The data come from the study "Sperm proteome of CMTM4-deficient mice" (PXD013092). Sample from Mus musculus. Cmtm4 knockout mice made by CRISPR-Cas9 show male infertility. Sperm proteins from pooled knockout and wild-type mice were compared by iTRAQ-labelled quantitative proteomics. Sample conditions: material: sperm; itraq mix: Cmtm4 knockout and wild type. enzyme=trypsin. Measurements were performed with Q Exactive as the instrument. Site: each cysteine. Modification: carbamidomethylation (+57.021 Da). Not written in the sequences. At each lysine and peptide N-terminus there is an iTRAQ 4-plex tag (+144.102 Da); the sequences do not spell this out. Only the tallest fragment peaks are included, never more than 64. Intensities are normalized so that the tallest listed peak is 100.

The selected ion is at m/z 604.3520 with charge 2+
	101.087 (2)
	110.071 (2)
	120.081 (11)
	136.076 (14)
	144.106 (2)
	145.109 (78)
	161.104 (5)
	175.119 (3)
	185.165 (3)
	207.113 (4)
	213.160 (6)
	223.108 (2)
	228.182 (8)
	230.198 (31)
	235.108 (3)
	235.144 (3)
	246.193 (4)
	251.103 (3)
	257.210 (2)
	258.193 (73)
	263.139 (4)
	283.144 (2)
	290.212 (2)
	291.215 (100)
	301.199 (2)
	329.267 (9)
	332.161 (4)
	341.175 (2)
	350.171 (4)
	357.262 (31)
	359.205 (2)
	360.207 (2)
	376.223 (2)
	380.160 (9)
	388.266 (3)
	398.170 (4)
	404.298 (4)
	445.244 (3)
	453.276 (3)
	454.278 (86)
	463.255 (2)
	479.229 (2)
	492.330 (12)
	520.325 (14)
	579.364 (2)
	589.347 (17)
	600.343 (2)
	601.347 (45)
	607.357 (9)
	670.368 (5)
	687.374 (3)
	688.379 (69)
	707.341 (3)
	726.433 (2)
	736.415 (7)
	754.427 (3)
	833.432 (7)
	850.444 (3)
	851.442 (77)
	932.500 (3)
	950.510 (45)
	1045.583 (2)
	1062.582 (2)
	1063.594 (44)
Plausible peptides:
- LVYSFYK: 0.99
PTMs: only the fixed ones | Formula: C55[13C]6H90N10[15N]2O13 | Monoisotopic mass: 1206.6892 Da | Precursor error: +0.2 ppm | Explained intensity: 86% | Backbone bonds with an ion: 6 of 6 | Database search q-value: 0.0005 | Measured neutral mass: 1206.689 Da | Residues whose order the peaks leave open: none
What each peak is: immonium F = 120.08, immonium Y = 136.08, cleaved tag = 145.11, internal SF-CO = 207.11, internal YS-CO = 223.11, a1 = 230.20, internal SF = 235.11, internal VY-CO = 235.14, internal YS = 251.10, b1 = 258.19, internal VY = 263.14, y1 = 291.22, a2 = 329.27, internal VYS-H2O = 332.16, internal VYS = 350.17, b2 = 357.26, internal YSF-H2O = 380.16, internal YSF = 398.17, y2 = 454.28, a3 = 492.33, b3 = 520.33, a4 = 579.36, b4-H2O = 589.35, y3 = 601.35, b4 = 607.36, y4-H2O = 670.37, y4 = 688.38, a5 = 726.43, b5-H2O = 736.42, b5 = 754.43, y5-H2O = 833.43, y5 = 851.44, y6-H2O = 932.50, y6 = 950.51